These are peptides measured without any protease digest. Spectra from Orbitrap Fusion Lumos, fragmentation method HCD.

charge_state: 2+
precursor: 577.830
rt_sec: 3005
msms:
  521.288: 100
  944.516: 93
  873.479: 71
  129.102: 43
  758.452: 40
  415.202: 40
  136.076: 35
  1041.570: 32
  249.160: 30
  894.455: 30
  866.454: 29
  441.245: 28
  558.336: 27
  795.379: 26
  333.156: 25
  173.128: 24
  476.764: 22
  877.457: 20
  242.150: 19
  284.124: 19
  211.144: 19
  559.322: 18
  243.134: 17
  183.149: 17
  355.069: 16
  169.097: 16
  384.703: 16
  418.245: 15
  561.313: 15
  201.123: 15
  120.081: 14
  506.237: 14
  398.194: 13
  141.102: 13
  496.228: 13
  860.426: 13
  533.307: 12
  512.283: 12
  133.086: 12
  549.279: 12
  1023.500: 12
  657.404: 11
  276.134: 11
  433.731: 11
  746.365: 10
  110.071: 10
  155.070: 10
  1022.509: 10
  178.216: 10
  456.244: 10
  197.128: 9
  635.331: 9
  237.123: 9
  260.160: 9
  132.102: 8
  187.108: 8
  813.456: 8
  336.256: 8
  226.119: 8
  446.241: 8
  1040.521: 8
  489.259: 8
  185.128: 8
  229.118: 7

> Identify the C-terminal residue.
Alanine, written A.

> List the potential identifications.
LPADTVQRIAA - 99%

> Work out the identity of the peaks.
a2 at 183.149, b2 at 211.144, internal PAD at 284.124, b8^2 at 441.245, y10-18^2 at 512.283, y10^2 at 521.288, b10^2 at 533.307, y5 at 558.336, y6 at 657.404, y7 at 758.452, y8 at 873.479, y9 at 944.516, y10 at 1041.570
Probably mixed in: LYNRTM[Oxidation]VQL/2 at m/z 577.31, with y1 at 132.102, y2 at 260.160, b6 at 795.379, y7 at 877.457, b7 at 894.455, b8 at 1022.509, y8 at 1040.521